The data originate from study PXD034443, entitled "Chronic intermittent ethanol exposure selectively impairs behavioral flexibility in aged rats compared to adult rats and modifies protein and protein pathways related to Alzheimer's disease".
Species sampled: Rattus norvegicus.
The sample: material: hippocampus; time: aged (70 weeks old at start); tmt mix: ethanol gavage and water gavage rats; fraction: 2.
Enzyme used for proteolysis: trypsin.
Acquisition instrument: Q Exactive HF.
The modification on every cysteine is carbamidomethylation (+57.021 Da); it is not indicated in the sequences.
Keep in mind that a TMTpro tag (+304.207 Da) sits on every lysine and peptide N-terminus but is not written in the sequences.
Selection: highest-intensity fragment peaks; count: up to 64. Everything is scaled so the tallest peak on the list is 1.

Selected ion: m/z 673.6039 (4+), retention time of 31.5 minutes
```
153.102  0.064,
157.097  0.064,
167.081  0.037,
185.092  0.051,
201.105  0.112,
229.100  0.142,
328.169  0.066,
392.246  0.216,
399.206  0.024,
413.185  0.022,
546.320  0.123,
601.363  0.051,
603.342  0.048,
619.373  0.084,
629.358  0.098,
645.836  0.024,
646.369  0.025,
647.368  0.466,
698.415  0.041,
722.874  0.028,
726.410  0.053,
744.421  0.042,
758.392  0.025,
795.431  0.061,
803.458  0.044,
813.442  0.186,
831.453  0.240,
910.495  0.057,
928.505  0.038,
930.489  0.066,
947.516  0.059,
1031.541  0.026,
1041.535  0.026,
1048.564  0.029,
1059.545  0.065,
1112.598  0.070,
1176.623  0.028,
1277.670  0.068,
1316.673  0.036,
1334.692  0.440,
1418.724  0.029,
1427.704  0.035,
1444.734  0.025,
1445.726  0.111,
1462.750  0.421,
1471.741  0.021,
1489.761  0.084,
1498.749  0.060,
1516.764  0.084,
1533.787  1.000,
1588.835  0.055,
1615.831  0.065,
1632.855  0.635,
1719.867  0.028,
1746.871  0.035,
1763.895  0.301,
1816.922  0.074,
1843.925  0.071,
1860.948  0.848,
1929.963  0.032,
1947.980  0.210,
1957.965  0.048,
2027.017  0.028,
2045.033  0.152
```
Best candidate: SPGTPSPMVAQGTQTPHRPSTPR [secure]
Formula: C108[13C]7H188N34[15N]2O36S
Monoisotopic mass: 2690.3883 Da
Explained intensity: 90%
Bonds covered: 14 of 22
Protein match: RCG25274, isoform CRA_a (Bsn, A6I338)
Position in protein: 1512-1534
Stretches of unproven order: P2-G3, P16-R23
Annotation: {"int. PS-CO": 157.097, "int. PS-H2O": 167.081, "int. PS": 185.092, "int. PM-CO": 201.105, "int. PM": 229.100, "int. PMV": 328.169, "b1": 392.246, "int. PMVA": 399.206, "int. PSPM": 413.185, "b3": 546.320, "a4": 619.373, "b4-H2O": 629.358, "b4": 647.368, "y13-H2O++": 722.874, "b5-H2O": 726.410, "b5": 744.421, "y14-H2O++": 758.392, "a6": 803.458, "b6-H2O": 813.442, "b6": 831.453, "b7-H2O": 910.495, "b7": 928.505, "y8-NH3": 930.489, "y8": 947.516, "y9-NH3": 1031.541, "b8-H2O": 1041.535, "y9": 1048.564, "b8": 1059.545, "y10": 1176.623, "y11": 1277.670, "y12-H2O": 1316.673, "y12": 1334.692, "y13-H2O": 1444.734, "y13-NH3": 1445.726, "y13": 1462.750, "b13-NH3": 1498.749, "y14-NH3": 1516.764, "y14": 1533.787, "y15-NH3": 1615.831, "y15": 1632.855, "y16-NH3": 1746.871, "y16": 1763.895, "y17-NH3": 1843.925, "y17": 1860.948, "y18-H2O": 1929.963, "y18": 1947.980, "y19-H2O": 2027.017, "y19": 2045.033}